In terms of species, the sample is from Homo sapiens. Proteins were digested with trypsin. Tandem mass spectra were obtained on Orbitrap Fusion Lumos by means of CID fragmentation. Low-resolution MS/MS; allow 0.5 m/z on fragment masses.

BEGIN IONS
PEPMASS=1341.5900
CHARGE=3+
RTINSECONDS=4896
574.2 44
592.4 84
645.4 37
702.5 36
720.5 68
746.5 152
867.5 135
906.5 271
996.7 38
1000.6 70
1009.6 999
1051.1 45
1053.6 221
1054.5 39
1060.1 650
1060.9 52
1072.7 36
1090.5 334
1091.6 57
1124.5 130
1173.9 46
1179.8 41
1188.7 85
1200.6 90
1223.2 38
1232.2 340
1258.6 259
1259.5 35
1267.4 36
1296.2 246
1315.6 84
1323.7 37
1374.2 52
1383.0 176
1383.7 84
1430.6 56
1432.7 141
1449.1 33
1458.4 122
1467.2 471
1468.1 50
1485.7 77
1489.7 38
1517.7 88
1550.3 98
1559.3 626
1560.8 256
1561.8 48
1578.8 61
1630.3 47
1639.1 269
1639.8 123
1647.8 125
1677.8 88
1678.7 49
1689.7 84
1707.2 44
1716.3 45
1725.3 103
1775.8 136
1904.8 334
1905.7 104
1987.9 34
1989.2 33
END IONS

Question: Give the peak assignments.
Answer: 592.4 -> y3, 720.5 -> y4, 867.5 -> y5, 996.7 -> y6, 1053.6 -> y7, 1200.6 -> y8, 1315.6 -> y9, 1430.6 -> y10, 1517.7 -> y11, 1677.8 -> y12, 1009.6 -> y15^2, 1060.1 -> y16^2, 1124.5 -> y17^2, 1188.7 -> y18^2, 1232.2 -> y19^2, 1267.4 -> y20^2, 1296.2 -> y21^2, 1383.0 -> y23^2, 1467.2 -> y25^2, 1559.3 -> y27^2, 1639.1 -> y28^2, 1689.7 -> y29^2, 1725.3 -> y30^2, 574.2 -> b3, 645.4 -> b4, 746.5 -> b5, 906.5 -> b6, 1090.5 -> b8, 1258.6 -> b10, 1432.7 -> b12, 1489.7 -> b13, 1560.8 -> b14, 1647.8 -> b15, 1775.8 -> b16, 1904.8 -> b17, 1485.7 -> b26^2, 1578.8 -> b28^2, 702.5 -> y4-H2O, 1051.1 -> y16-H2O^2, 1223.2 -> y19-H2O^2, 1374.2 -> y23-H2O^2, 1458.4 -> y25-H2O^2, 1550.3 -> y27-H2O^2, 1630.3 -> y28-H2O^2, 1987.9 -> b18-H2O, 1707.2 -> b30-H2O^2, 1054.5 -> y7 13C, 1091.6 -> b8 13C, 1259.5 -> b10 13C, 1561.8 -> b14 13C, 1678.7 -> y12 13C, 1905.7 -> b17 13C

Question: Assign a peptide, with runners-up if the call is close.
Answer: (+229.16)-SQEATC(+57.02)PSPASSGASQETPNEC(+57.02)SDDFGEFQSEK(+229.16)
Conf.: 0.99
Not ruled out: none close

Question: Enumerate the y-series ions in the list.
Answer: y3, y4, y5, y6, y7, y8, y9, y10, y11, y12, y15, y16, y17, y18, y19, y20, y21, y23, y25, y27, y28, y29 and y30.

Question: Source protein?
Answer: Synergin gamma (SYNRG, Q9UMZ2), residues 999 to 1031.